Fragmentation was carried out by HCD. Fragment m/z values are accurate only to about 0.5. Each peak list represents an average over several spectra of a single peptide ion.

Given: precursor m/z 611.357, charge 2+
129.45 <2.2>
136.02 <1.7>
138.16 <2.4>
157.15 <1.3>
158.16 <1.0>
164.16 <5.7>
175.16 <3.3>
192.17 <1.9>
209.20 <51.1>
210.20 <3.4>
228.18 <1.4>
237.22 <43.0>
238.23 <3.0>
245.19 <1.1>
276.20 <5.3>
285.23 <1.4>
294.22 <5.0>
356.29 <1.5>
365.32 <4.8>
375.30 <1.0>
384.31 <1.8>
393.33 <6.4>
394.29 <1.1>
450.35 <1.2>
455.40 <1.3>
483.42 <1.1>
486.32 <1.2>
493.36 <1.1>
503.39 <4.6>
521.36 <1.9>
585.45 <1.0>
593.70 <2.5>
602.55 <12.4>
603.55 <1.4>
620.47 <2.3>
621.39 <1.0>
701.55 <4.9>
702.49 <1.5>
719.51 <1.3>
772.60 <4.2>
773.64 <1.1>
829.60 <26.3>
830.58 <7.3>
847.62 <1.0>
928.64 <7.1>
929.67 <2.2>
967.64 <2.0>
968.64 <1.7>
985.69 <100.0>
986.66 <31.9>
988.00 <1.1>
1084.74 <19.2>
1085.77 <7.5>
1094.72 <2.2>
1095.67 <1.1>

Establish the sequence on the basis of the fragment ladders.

Precursor neutral mass is 1220.699 Da (m/z 611.357, charge state 2+).

y fragments, read from the C-terminus, starting with one water and one proton (19.018):
y1 175.16: +156.14 = R
y 772.60: +597.44 = a stretch of undetermined residues
y 829.60: +57.00 = G
y 928.64: +99.04 = V
y 985.69: +57.05 = G
y 1084.74: +99.05 = V
Step from the final y ion to the whole peptide (MH+): 136.97 = H

Stepping through the b ions from the N-terminus, beginning from a proton (1.007):
b2 237.22: +236.21 = a mass that would fit H + V
b3 294.22: +57.00 = G
b4 393.33: +99.11 = V
b 521.36: +128.03 = a mass that would fit K/Q, or A + G
b 620.47: +99.11 = V
b 719.51: +99.04 = V
b 847.62: +128.11 = a mass that would fit K/Q, or A + G
Mass difference, last b ion to MH+ minus H2O: 356.08 = a stretch of undetermined residues

b 521.36 plus y 772.60 differs from the neutral mass plus two protons by 71.25 = A
b 847.62 plus y 175.16 differs from the neutral mass plus two protons by 199.93 = a mass that would fit A + E, or C + P, or L/I + S, or T + V

Partial sequence: HVGVGAVV(128.11 Da)(199.93 Da)R.

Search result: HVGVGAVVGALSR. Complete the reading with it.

The gap of 128.11 is GA, calculated 128.059.
The gap of 199.93 is LS, calculated 200.116.
Calculated mass 1220.699 Da; observed 1220.699 Da.

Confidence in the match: very strong
Assignments:
985.69  y11
209.20  a2
237.22  b2
986.66  y11 M+1
829.60  y9
1084.74  y12
1085.77  y12 M+1
928.64  y10
393.33  b4
276.20  b3-H2O
294.22  b3
365.32  a4
772.60  y8
175.16  y1
620.47  b7
929.67  y10 M+1
967.64  y11-H2O
521.36  b6
719.51  b8
773.64  y8 M+1
394.29  b4 M+1
847.62  b10
621.39  b7 M+1